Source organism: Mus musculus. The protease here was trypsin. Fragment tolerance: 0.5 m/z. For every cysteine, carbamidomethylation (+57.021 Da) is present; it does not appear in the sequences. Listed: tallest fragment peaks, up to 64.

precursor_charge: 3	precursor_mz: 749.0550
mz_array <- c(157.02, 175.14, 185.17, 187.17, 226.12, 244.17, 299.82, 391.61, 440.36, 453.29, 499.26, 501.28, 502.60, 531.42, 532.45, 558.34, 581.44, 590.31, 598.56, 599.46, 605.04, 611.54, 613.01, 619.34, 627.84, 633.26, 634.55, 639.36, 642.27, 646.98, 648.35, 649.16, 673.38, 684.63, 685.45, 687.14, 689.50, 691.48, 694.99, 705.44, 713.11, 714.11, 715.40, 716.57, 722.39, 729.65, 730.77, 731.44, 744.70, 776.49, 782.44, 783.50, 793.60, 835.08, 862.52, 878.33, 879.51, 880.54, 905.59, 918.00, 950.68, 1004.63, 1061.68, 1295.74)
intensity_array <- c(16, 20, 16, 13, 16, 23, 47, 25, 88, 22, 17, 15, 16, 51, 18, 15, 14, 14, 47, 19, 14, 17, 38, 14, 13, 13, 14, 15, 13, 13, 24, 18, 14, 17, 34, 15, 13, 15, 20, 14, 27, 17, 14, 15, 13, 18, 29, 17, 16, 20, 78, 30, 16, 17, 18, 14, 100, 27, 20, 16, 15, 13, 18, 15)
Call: LFQHLHEVGYAAPPSPPQTR
Certainty: 0.99
Monoisotopic mass: 2244.1440 Da | Intensity explained: 54% | Cleavages seen: 12 of 19 | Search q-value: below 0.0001 | Protein match: Extracellular matrix protein 1 (Ecm1, Q61508) | Location: 38-57 | Taxon: Mus musculus
Assignments:
mz,ion
879.51,y8
440.36,y8++
782.44,y7
531.42,b9++
598.56,y5
299.82,y5++
613.01,b10++
685.45,y6
783.50,y7 M+1
880.54,y8 M+1
648.35,b11++
453.29,b7++
905.59,b7
175.14,y1
776.49,b6
599.46,y5 M+1
1061.68,b9
862.52,y8-NH3
1295.74,b11
639.36,b5 or b11-H2O++
950.68,y9
501.28,y4
1004.63,b8